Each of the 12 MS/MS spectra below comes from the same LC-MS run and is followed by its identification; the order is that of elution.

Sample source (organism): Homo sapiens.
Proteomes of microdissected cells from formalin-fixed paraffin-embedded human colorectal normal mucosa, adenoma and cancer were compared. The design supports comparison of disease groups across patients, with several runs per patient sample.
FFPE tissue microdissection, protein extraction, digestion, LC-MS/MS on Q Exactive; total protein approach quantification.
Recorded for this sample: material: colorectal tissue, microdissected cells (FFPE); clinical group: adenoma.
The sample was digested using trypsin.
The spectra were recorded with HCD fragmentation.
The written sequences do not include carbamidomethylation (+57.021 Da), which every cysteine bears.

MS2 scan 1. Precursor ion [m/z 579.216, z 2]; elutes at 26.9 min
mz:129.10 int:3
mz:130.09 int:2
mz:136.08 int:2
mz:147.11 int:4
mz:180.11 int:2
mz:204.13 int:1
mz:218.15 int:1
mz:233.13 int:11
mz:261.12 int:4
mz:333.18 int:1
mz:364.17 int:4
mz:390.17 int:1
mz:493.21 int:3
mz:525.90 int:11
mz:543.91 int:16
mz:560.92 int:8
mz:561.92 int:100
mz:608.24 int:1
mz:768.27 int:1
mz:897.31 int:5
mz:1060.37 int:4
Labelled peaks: 147.11 -> y1; 204.13 -> y2; 364.17 -> y3; 493.21 -> y4; 608.24 -> y5; 768.27 -> y6; 897.31 -> y7; 1060.37 -> y8; 261.12 -> b2; 390.17 -> b3; 129.10 -> y1-H2O; 130.09 -> y1-NH3; 233.13 -> a2; 136.08 -> imm Y
Hits:
- PYECDECGK - 85%
Modified residues: only the fixed ones
Observed mass: 1156.417 Da

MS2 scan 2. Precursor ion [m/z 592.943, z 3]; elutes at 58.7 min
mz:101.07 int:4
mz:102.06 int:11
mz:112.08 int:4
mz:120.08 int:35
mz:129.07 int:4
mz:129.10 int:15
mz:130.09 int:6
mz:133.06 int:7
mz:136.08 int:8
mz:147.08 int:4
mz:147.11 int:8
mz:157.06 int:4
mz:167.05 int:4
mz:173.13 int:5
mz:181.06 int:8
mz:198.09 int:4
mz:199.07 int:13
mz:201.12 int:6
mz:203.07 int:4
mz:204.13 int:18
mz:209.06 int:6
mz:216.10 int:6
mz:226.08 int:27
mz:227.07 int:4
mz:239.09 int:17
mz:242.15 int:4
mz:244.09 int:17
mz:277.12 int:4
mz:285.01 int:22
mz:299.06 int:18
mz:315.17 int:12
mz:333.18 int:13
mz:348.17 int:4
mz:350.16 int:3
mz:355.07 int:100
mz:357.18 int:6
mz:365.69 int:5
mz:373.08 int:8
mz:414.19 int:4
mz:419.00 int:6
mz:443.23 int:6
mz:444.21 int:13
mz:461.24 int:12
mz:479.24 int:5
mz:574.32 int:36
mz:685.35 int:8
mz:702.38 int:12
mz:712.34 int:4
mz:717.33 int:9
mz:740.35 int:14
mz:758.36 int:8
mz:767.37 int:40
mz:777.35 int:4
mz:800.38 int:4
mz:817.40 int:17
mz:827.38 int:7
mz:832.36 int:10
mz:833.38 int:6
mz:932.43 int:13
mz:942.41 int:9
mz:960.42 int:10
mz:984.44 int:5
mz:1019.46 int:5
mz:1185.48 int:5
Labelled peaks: 147.11 -> y1; 204.13 -> y2; 333.18 -> y3; 461.24 -> y4; 574.32 -> y5; 702.38 -> y6; 817.40 -> y7; 932.43 -> y8; 1019.46 -> y9; 767.37 -> y13 2+; 244.09 -> b2; 758.36 -> b6; 960.42 -> b8; 129.10 -> y1-H2O; 130.09 -> y1-NH3; 315.17 -> y3-H2O; 443.23 -> y4-H2O; 444.21 -> y4-NH3; 685.35 -> y6-NH3; 800.38 -> y7-NH3; 226.08 -> b2-H2O; 227.07 -> b2-NH3; 479.24 -> b4-H2O; 740.35 -> b6-H2O; 827.38 -> b7-H2O; 414.19 -> b7-H2O 2+; 942.41 -> b8-H2O; 1185.48 -> b10-H2O; 102.06 -> a1; 216.10 -> a2; 203.07 -> internal SD; 242.15 -> internal QL; 357.18 -> internal N[+0.9840]QL; 717.33 -> internal PRNFSD; 101.07 -> imm Q; 120.08 -> imm F
Hits:
- ENPRNFSDN[+0.9840]QLQEGK - 90%
- ENPRNFSDNQ[+0.9840]LQEGK - 5%
Modified residues: deamidation on N9
Source protein: Transgelin-2 (TAGLN2, P37802)
Residues: 157-171
Observed mass: 1775.807 Da

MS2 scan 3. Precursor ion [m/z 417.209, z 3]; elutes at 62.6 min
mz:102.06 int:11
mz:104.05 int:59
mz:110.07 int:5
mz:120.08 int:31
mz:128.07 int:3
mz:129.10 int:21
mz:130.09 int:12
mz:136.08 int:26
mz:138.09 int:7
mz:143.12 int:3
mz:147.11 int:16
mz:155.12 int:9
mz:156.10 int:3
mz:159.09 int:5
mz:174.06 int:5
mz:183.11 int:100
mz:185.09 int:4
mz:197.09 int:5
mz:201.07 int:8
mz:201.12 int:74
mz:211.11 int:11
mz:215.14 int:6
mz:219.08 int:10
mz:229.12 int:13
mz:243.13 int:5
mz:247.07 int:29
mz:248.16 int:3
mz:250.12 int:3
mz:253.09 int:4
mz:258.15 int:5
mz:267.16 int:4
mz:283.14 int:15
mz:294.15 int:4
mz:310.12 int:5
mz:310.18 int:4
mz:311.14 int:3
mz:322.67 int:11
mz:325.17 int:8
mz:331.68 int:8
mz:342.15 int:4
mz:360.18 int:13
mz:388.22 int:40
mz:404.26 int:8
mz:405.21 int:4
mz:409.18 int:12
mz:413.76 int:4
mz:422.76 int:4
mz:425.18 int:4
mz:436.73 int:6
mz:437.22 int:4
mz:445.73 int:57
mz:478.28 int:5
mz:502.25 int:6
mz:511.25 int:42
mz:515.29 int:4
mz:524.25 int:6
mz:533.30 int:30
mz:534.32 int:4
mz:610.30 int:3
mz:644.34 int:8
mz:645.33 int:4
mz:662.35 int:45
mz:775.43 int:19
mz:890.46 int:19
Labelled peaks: 147.11 -> y1; 248.16 -> y2; 404.26 -> y3; 533.30 -> y4; 267.16 -> y4 2+; 662.35 -> y5; 331.68 -> y5 2+; 775.43 -> y6; 388.22 -> y6 2+; 890.46 -> y7; 445.73 -> y7 2+; 511.25 -> y8 2+; 229.12 -> b2; 129.10 -> y1-H2O; 130.09 -> y1-NH3; 515.29 -> y4-H2O; 258.15 -> y4-H2O 2+; 644.34 -> y5-H2O; 645.33 -> y5-NH3; 322.67 -> y5-H2O 2+; 436.73 -> y7-H2O 2+; 437.22 -> y7-NH3 2+; 502.25 -> y8-H2O 2+; 211.11 -> b2-H2O; 342.15 -> b3-H2O; 102.06 -> a1; 201.12 -> a2; 215.14 -> internal LE-CO; 219.08 -> internal MD-CO; 243.13 -> internal LE; 247.07 -> internal MD; 104.05 -> imm M
Hits:
- EVMDLEERTK - 99%
Modified residues: none
Source protein: Mitogen-activated protein kinase 8 (MAPK8, P45983)
Residues: 359-368
Observed mass: 1248.605 Da

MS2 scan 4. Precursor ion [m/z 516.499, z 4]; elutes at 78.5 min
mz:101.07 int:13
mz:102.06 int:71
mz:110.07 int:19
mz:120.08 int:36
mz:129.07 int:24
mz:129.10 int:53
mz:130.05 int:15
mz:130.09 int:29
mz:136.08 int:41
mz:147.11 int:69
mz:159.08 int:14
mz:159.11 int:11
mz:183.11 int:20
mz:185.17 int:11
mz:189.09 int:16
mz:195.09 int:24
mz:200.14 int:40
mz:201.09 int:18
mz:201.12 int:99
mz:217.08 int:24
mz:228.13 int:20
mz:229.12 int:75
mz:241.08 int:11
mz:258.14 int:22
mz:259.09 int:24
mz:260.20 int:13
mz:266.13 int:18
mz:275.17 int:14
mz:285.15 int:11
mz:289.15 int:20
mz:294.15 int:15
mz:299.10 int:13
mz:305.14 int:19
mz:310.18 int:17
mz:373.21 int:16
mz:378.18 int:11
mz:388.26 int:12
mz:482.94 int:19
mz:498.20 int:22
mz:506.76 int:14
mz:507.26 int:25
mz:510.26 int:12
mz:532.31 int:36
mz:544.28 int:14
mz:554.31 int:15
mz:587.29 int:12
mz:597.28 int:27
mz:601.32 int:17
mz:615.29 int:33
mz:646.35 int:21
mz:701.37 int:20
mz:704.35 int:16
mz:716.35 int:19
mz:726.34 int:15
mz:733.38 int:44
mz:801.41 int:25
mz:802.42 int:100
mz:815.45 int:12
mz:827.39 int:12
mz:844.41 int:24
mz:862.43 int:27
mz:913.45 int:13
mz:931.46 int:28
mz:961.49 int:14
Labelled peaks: 147.11 -> y1; 275.17 -> y2; 388.26 -> y3; 532.31 -> y5; 646.35 -> y6; 733.38 -> y7; 862.43 -> y8; 961.49 -> y9; 195.09 -> b2; 266.13 -> b3; 615.29 -> b6; 129.10 -> y1-H2O; 130.09 -> y1-NH3; 258.14 -> y2-NH3; 716.35 -> y7-NH3; 498.20 -> b5-H2O; 597.28 -> b6-H2O; 378.18 -> b8-H2O 2+; 101.07 -> imm Q; 102.06 -> imm E; 110.07 -> imm H; 136.08 -> imm Y
Hits:
- GHAYSVTGAEEVESNGSLQK - 99%
Modified residues: none
Source protein: Calpain-2 catalytic subunit (CAPN2, P17655)
Residues: 261-280
Observed mass: 2061.967 Da

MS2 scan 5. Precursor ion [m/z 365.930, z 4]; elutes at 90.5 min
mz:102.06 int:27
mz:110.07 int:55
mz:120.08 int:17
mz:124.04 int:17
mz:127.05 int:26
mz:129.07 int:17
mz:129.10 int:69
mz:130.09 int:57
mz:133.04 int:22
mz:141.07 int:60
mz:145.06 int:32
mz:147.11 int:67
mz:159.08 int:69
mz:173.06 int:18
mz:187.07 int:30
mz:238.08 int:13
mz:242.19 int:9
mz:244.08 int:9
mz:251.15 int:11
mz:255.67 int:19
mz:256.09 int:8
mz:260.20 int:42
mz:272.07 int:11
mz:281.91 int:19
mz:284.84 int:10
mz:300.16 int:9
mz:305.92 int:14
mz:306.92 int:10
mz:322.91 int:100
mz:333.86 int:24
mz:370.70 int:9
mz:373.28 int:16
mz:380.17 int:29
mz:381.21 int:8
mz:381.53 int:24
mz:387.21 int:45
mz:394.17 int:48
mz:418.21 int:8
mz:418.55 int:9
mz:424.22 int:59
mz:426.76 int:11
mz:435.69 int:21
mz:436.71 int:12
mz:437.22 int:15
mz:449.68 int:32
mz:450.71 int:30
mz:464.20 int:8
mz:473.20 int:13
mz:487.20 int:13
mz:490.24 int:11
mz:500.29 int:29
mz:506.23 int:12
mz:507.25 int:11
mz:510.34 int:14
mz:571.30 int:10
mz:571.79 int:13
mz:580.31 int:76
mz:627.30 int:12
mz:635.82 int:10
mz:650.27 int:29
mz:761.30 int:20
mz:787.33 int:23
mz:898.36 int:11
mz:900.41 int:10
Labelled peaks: 147.11 -> y1; 260.20 -> y2; 373.28 -> y3; 510.34 -> y4; 255.67 -> y4 2+; 426.76 -> y7 2+; 284.84 -> y7 3+; 500.29 -> y8 2+; 333.86 -> y8 3+; 580.31 -> y9 2+; 387.21 -> y9 3+; 322.91 -> y10 4+; 173.06 -> b2; 129.10 -> y1-H2O; 130.09 -> y1-NH3; 242.19 -> y2-H2O; 571.30 -> y9-H2O 2+; 571.79 -> y9-NH3 2+; 635.82 -> y10-H2O 2+; 145.06 -> a2; 437.22 -> internal ADHL; 490.24 -> internal FRAD; 102.06 -> imm E; 110.07 -> imm H; 120.08 -> imm F; 133.04 -> imm C(cam)
Hits:
- N[+0.9840]GECFRADHLLK - 99%
Modified residues: deamidation on N1
Source protein: Glycine--tRNA ligase (GARS1, P41250)
Residues: 208-219
Observed mass: 1459.691 Da

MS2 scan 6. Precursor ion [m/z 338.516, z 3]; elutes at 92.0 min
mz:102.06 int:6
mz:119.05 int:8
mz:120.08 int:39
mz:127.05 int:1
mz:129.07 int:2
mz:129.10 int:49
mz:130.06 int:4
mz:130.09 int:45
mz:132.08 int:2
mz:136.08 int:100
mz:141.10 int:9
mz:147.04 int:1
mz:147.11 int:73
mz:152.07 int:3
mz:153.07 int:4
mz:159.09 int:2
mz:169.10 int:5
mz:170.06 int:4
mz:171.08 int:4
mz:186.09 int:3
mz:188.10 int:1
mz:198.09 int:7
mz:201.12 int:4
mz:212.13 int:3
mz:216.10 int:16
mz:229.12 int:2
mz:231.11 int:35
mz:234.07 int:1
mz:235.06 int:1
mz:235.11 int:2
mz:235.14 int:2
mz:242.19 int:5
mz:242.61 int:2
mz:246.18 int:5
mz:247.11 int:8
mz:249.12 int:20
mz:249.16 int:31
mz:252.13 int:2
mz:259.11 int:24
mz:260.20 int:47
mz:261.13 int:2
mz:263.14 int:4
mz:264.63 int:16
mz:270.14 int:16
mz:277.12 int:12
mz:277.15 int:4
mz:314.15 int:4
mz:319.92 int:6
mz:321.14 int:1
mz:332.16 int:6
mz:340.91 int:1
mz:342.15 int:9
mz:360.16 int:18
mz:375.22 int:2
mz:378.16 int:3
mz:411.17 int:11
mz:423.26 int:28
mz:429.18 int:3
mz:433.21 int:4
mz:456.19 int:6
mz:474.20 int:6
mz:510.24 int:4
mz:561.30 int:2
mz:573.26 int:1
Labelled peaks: 147.11 -> y1; 260.20 -> y2; 423.26 -> y3; 212.13 -> y3 2+; 277.12 -> b2; 378.16 -> b3; 129.10 -> y1-H2O; 130.09 -> y1-NH3; 242.19 -> y2-H2O; 259.11 -> b2-H2O; 360.16 -> b3-H2O; 474.20 -> b4-H2O; 573.26 -> b5-H2O; 102.06 -> a1; 249.12 -> a2; 188.10 -> internal TN-CO; 198.09 -> internal TN-H2O; 216.10 -> internal TN; 235.14 -> internal VY-CO; 249.16 -> internal YI-CO; 263.14 -> internal VY; 277.15 -> internal YI; 120.08 -> imm F; 136.08 -> imm Y
Hits:
- EFTNVYIK - 95%
Modified residues: none
Observed mass: 1012.526 Da

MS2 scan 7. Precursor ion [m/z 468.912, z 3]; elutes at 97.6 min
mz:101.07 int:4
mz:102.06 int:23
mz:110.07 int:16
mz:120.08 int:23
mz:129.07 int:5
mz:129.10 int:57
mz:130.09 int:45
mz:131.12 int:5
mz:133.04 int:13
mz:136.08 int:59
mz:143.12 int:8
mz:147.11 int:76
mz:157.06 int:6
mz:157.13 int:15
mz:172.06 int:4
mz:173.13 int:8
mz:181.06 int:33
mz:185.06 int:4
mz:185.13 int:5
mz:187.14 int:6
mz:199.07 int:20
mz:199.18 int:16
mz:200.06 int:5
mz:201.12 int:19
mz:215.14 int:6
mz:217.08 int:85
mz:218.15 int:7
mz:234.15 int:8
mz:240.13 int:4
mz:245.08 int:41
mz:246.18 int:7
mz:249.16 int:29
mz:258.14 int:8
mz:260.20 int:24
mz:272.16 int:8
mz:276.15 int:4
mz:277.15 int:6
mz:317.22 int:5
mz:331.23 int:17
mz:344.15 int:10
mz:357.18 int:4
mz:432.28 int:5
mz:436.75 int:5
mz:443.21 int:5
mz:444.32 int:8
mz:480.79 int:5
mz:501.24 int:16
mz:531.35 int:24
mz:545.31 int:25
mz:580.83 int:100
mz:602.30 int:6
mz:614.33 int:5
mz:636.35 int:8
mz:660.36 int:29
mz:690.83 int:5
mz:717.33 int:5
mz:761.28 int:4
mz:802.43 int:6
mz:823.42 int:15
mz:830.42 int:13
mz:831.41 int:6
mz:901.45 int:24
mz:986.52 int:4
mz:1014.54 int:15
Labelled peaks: 147.11 -> y1; 260.20 -> y2; 331.23 -> y3; 444.32 -> y4; 531.35 -> y5; 480.79 -> y8 2+; 545.31 -> y9 2+; 580.83 -> y10 2+; 245.08 -> b2; 761.28 -> b6; 129.10 -> y1-H2O; 130.09 -> y1-NH3; 636.35 -> y11-H2O 2+; 217.08 -> a2; 157.13 -> internal IA-CO; 173.13 -> internal IS-CO; 185.13 -> internal IA; 201.12 -> internal IS; 272.16 -> internal SIA; 102.06 -> imm E; 133.04 -> imm C(cam)
Hits:
- DEAERCISIALK - 99%
Modified residues: only the fixed ones
Source protein: DnaJ homolog subfamily B member 12 (DNAJB12, Q9NXW2)
Residues: 6-17
Observed mass: 1403.714 Da

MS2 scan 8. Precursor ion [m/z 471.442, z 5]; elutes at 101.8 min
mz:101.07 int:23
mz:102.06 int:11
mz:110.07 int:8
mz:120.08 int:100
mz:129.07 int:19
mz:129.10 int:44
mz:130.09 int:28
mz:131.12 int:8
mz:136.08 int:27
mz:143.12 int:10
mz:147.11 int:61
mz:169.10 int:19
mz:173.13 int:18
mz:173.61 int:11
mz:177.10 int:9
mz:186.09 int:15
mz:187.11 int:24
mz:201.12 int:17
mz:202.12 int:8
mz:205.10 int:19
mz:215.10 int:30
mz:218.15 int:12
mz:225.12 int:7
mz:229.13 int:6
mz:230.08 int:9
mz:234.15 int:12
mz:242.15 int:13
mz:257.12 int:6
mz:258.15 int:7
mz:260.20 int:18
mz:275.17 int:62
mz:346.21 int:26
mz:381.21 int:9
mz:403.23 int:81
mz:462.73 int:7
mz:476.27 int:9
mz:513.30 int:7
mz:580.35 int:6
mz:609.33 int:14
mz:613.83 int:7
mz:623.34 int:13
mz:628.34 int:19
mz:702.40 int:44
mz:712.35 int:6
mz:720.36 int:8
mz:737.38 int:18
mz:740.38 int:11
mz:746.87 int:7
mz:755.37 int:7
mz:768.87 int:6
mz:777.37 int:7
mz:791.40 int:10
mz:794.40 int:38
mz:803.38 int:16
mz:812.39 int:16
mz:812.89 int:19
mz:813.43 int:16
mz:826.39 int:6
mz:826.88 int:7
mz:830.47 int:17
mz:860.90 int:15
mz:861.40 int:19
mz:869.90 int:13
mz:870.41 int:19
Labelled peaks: 147.11 -> y1; 218.15 -> y2; 275.17 -> y3; 346.21 -> y4; 173.61 -> y4 2+; 403.23 -> y5; 202.12 -> y5 2+; 702.40 -> y8; 580.35 -> y12 2+; 513.30 -> y15 3+; 215.10 -> b2; 826.39 -> b14 2+; 129.10 -> y1-H2O; 130.09 -> y1-NH3; 201.12 -> y2-NH3; 258.15 -> y3-NH3; 187.11 -> a2; 186.09 -> internal GAG; 242.15 -> internal LGA; 257.12 -> internal GAGA; 101.07 -> imm Q; 102.06 -> imm E; 110.07 -> imm H
Hits:
- VDNDENEHQLSLRTVSLGAGAK - 90%
Modified residues: none
Source protein: Nucleophosmin (NPM1, P06748)
Residues: 33-54
Observed mass: 2352.174 Da

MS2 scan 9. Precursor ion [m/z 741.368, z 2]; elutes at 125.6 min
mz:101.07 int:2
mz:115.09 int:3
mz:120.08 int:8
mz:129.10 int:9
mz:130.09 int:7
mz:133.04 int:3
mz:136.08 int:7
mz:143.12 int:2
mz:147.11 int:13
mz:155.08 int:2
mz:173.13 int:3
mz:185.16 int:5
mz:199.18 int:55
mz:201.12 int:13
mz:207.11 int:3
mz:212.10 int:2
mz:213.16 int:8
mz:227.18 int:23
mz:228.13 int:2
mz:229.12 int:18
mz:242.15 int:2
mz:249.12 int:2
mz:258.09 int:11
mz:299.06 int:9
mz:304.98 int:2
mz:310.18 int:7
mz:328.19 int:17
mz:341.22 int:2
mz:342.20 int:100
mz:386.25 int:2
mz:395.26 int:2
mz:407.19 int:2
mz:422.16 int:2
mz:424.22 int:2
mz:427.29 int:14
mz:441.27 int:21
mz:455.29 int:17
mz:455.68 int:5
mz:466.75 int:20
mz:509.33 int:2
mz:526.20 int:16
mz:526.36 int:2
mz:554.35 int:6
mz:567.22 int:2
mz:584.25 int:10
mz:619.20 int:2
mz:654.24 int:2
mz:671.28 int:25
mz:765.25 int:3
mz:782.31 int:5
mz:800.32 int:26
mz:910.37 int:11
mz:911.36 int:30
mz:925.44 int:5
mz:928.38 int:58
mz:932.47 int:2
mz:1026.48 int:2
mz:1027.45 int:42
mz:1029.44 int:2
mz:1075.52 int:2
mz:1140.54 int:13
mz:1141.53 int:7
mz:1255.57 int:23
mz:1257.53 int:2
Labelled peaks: 147.11 -> y1; 310.18 -> y2; 424.22 -> y3; 584.25 -> y4; 671.28 -> y5; 800.32 -> y6; 928.38 -> y7; 1027.45 -> y8; 1140.54 -> y9; 1255.57 -> y10; 227.18 -> b2; 342.20 -> b3; 455.29 -> b4; 554.35 -> b5; 129.10 -> y1-H2O; 130.09 -> y1-NH3; 407.19 -> y3-NH3; 567.22 -> y4-NH3; 782.31 -> y6-H2O; 910.37 -> y7-H2O; 911.36 -> y7-NH3; 455.68 -> y7-H2O 2+; 199.18 -> a2; 427.29 -> a4; 526.36 -> a5; 185.16 -> internal LV-CO; 201.12 -> internal LD-CO; 213.16 -> internal LV; 228.13 -> internal VQ; 229.12 -> internal LD; 328.19 -> internal DLV; 341.22 -> internal LVQ; 441.27 -> internal LDLV; 101.07 -> imm Q; 133.04 -> imm C(cam); 136.08 -> imm Y
Hits:
- LLDLVQQ[+0.9840]SCNYK - 99%
Modified residues: deamidation on Q7
Source protein: NHP2-like protein 1 (SNU13, P55769)
Residues: 22-33
Observed mass: 1480.721 Da

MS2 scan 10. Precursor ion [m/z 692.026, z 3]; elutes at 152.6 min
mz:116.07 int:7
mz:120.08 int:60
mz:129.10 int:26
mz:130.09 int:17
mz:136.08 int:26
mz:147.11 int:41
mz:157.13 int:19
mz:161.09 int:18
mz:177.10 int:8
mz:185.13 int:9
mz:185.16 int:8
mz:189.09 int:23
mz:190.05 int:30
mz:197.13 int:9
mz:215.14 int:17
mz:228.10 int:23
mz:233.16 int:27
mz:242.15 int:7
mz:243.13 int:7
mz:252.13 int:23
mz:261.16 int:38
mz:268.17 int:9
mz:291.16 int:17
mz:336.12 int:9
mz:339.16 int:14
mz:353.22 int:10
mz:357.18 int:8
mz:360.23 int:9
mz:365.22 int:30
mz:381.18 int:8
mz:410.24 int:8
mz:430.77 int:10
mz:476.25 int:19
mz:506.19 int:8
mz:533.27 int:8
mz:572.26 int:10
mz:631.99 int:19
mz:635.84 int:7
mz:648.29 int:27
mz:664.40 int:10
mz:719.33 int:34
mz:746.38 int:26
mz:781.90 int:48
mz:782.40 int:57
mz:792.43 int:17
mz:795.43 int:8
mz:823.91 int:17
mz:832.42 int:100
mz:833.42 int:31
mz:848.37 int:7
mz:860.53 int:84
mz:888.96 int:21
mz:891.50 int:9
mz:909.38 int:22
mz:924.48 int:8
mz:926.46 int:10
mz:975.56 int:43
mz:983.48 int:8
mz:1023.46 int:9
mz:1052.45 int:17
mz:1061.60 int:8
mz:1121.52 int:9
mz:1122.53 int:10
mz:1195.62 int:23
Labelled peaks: 147.11 -> y1; 291.16 -> y3; 476.25 -> y5; 533.27 -> y6; 648.29 -> y7; 719.33 -> y8; 848.37 -> y9; 1052.45 -> y11; 746.38 -> y15 2+; 781.90 -> y16 2+; 832.42 -> y17 2+; 888.96 -> y18 2+; 924.48 -> y19 2+; 129.10 -> y1-H2O; 130.09 -> y1-NH3; 823.91 -> y17-NH3 2+; 891.50 -> b9-H2O; 1061.60 -> b11-H2O; 120.08 -> imm F; 782.40 -> y16 2+ isotope
Hits:
- EPALTAGRLLGFEAN[+0.9840]GANGSK - 95%
Modified residues: deamidation on N15
Source protein: Interferon regulatory factor 2-binding protein 2 (IRF2BP2, Q7Z5L9)
Residues: 328-348
Observed mass: 2073.056 Da

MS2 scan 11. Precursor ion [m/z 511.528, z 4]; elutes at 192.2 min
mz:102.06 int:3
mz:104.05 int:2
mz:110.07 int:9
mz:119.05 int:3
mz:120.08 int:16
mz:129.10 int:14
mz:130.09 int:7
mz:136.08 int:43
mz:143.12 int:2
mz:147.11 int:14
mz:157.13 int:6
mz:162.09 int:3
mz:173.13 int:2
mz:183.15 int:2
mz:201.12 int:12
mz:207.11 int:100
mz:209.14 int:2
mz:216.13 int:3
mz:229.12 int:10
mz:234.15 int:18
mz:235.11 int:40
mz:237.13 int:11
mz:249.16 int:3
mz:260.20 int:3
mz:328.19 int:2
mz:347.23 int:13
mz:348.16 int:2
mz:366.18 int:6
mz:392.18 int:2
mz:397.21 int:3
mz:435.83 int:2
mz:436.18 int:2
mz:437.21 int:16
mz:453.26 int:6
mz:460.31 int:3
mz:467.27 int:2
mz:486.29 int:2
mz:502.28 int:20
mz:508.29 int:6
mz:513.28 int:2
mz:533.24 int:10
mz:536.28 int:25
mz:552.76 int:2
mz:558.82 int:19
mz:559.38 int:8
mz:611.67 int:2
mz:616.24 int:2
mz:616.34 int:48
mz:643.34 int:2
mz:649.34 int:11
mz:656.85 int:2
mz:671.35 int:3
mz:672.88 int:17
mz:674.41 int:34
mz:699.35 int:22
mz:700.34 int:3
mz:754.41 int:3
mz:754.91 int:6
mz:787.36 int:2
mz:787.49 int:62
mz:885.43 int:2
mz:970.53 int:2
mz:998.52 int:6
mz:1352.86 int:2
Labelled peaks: 147.11 -> y1; 234.15 -> y2; 347.23 -> y3; 502.28 -> y9 2+; 558.82 -> y10 2+; 616.34 -> y11 2+; 672.88 -> y12 2+; 754.41 -> y13 2+; 237.13 -> b2; 366.18 -> b3; 437.21 -> b4; 536.28 -> b5; 699.35 -> b6; 129.10 -> y1-H2O; 130.09 -> y1-NH3; 216.13 -> y2-H2O; 209.14 -> a2; 508.29 -> a5; 671.35 -> a6; 173.13 -> internal LS-CO; 201.12 -> internal LS; 229.12 -> internal VE; 392.18 -> internal YID; 102.06 -> imm E; 110.07 -> imm H; 136.08 -> imm Y
Hits:
- HVEAVYIDIADRSQVLSK - 99%
Modified residues: none
Source protein: Phosphatidylinositol transfer protein alpha isoform (PITPNA, Q00169)
Residues: 135-152
Observed mass: 2042.083 Da

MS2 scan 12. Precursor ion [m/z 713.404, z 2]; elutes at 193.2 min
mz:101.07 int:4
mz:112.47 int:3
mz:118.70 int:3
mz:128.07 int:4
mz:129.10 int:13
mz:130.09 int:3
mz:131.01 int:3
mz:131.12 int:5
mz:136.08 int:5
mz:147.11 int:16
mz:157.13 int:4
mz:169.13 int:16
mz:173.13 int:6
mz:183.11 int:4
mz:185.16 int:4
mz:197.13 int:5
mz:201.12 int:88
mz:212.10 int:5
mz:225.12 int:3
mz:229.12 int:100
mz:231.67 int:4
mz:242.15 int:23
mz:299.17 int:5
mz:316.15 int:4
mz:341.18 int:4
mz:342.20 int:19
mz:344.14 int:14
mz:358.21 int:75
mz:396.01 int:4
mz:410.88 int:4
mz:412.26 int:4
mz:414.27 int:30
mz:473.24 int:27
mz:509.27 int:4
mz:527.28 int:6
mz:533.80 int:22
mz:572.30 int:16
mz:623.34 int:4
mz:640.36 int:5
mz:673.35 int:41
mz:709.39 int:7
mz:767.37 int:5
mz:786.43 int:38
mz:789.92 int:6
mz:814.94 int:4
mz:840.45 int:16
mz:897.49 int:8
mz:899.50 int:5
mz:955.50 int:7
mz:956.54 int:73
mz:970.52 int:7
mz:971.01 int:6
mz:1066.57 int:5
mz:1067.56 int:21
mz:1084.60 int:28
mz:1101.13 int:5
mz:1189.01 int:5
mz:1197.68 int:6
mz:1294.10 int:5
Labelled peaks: 147.11 -> y1; 358.21 -> y3; 473.24 -> y4; 572.30 -> y5; 673.35 -> y6; 786.43 -> y7; 956.54 -> y9; 1084.60 -> y10; 1197.68 -> y11; 229.12 -> b2; 342.20 -> b3; 527.28 -> b5; 640.36 -> b6; 129.10 -> y1-H2O; 130.09 -> y1-NH3; 341.18 -> y3-NH3; 1067.56 -> y10-NH3; 533.80 -> y10-H2O 2+; 509.27 -> b5-H2O; 623.34 -> b6-NH3; 201.12 -> a2; 212.10 -> internal PN; 242.15 -> internal IQ; 299.17 -> internal IQG; 316.15 -> internal TVD; 412.26 -> internal LIQG; 101.07 -> imm Q
Hits:
- DLIQGLLTVDPNK - 99%
Modified residues: none
Source protein: Ribosomal protein S6 kinase alpha-5 (RPS6KA5, O75582)
Residues: 662-674
Observed mass: 1424.793 Da